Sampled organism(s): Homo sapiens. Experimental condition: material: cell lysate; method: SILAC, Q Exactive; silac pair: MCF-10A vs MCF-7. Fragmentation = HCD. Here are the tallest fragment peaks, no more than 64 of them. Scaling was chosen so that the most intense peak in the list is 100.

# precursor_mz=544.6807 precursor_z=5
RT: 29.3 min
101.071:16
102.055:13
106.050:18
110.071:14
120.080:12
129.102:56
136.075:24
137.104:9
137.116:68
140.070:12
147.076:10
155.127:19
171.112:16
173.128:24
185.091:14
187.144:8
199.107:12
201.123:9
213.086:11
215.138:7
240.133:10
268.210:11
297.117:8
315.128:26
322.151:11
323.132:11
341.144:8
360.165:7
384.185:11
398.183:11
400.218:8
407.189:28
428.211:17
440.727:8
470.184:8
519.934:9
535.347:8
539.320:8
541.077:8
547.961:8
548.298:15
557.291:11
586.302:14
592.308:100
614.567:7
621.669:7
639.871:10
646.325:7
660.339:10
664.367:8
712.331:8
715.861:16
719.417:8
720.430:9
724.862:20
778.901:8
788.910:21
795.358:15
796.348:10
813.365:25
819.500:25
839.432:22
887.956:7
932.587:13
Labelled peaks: y(1) 106.05, y(11)++ 660.34, y(12)++ 724.86, y(13)++ 788.91, y(14)++ 839.43, y(15)++ 887.96, y(15)+++ 592.31, y(2)-H2O 201.12, y(12)-H2O++ 715.86, b(2)-H2O 213.09, b(3)-H2O 341.14, b(4)-H2O 470.18, b(7)-H2O 813.37, b(7)-H2O++ 407.19, a(1) 102.06, precursor-NH3^5 541.08, int. PTKET 557.29, imm Q 101.07
Best match: ETQEKNTLPTKETIEQEKRSEIS selected as M+1
Est. probability: 0.90
Modified residues: none | Calculated mass: 2717.3719 Da | Share of listed intensity explained: 35% | Bond coverage: 6 of 22 | Protein match: Thymosin beta-10 (TMSB10, P63313) | Order taken from the database: E1-L8, T13-I22